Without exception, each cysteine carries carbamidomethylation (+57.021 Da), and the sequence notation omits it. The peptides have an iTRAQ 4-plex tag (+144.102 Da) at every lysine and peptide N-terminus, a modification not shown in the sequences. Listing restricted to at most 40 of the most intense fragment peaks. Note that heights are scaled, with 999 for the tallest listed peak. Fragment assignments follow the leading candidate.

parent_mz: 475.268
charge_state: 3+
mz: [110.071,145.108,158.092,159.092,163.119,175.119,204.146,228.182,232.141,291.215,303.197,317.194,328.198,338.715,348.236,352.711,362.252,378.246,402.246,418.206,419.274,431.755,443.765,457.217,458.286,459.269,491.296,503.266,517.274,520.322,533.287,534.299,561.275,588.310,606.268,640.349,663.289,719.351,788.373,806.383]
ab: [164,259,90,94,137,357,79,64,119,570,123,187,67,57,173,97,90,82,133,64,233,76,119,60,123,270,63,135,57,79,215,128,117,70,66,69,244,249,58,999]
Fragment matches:
- y(1), 291.215
- y(2), 348.236
- y(3), 419.274
- y(4), 534.299
- b(1), 232.141
- b(3)^2, 317.194
- b(4)^2, 352.711
- b(6)^2, 503.266
- y(3)-NH3, 402.246
- y(4)-NH3, 517.274
- a(1), 204.146
- imm. W, 159.092
- intact tag, 145.108
Possible identities:
1) SKEAWDAGK (confidence 0.99)
Molecular formula: C55[13C]9H102N15[15N]3O18
Organism: Mus musculus

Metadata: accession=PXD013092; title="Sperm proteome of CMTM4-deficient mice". The sample originates from Mus musculus. Recorded for this sample: material: sperm; itraq mix: Cmtm4 knockout and wild type. The protease here was trypsin. The peptides were measured on Q Exactive.